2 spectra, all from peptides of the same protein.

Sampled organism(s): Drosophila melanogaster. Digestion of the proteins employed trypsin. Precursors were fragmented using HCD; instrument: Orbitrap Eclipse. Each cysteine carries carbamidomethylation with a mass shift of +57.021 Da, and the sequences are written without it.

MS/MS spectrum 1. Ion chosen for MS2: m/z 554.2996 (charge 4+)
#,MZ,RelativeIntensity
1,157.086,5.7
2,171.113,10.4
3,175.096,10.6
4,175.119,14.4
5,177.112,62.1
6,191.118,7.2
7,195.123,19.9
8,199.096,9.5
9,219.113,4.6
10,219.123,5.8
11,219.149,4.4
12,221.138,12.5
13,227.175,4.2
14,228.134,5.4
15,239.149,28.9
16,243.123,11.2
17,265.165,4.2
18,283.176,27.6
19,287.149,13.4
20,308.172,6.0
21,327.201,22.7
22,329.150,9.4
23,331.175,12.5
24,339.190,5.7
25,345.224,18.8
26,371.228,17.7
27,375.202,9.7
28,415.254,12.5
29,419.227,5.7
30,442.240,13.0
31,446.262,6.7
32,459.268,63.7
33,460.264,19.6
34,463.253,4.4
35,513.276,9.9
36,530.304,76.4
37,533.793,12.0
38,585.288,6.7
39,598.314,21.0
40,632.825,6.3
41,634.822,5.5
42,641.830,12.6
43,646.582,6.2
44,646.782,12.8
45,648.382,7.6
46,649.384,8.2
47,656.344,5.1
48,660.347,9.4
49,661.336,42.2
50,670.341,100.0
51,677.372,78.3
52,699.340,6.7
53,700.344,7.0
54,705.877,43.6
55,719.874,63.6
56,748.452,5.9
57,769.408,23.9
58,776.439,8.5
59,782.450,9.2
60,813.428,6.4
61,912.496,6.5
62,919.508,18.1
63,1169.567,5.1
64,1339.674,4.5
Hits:
1) AVVDQRLHFESGVVFANGIR (confidence 99%)
Ions assigned:
y1 175.119
y3 345.224
y4 459.268
y5 530.304
y6 677.372
y6^2+ 339.190
y7 776.439
b2 171.113
b7 782.450
b8 919.508
b8^2+ 460.264
b9^2+ 533.793
b10^2+ 598.314
b11^2+ 641.830
b12 1339.674
b12^2+ 670.341
b13^2+ 719.874
b14^2+ 769.408
y4-NH3 442.240
y6-NH3 660.347
b11-H2O^2+ 632.825
b12-H2O^2+ 661.336
internal FA-CO 191.118
internal FA 219.113
internal DQRL 513.276

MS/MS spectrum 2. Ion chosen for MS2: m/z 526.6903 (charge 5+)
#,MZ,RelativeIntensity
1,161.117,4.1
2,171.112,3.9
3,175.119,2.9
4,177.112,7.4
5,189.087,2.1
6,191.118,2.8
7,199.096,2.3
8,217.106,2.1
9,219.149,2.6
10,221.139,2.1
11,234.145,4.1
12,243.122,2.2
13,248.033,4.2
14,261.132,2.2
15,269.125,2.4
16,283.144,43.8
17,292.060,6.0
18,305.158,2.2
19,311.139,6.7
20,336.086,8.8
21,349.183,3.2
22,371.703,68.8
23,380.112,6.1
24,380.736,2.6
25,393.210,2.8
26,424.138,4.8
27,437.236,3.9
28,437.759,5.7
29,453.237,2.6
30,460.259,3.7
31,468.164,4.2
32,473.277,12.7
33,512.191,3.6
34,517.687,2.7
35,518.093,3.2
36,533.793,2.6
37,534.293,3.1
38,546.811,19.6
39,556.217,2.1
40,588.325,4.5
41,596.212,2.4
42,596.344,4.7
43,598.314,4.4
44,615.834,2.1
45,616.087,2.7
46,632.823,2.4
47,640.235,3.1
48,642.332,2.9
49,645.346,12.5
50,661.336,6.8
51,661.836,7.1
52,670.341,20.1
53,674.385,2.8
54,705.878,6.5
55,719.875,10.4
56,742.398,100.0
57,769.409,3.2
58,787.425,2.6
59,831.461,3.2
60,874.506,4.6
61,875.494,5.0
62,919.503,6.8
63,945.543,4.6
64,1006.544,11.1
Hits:
1) AVVDQRLHFESGVVFANGIRSISK (confidence 99%)
Ions assigned:
y2 234.145
y7^2+ 380.736
y8 874.506
y8^2+ 437.759
y9 945.543
y9^2+ 473.277
y10^2+ 546.811
y11^2+ 596.344
y13^2+ 674.385
y21^3+ 787.425
b2 171.112
b8 919.503
b8^2+ 460.259
b9^2+ 533.793
b10^2+ 598.314
b12^2+ 670.341
b13^2+ 719.875
b14^2+ 769.409
b11-H2O^2+ 632.823
b12-H2O^2+ 661.336
b9^2+ iso1 534.293
b12-H2O^2+ iso1 661.836

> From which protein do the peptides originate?
RE21095p (GstE6, Q7JZM3).

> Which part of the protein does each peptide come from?
AVVDQRLHFESGVVFANGIR (103-122), AVVDQRLHFESGVVFANGIRSISK (103-126).

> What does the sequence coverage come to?
10%, that is 24 of 231 residues.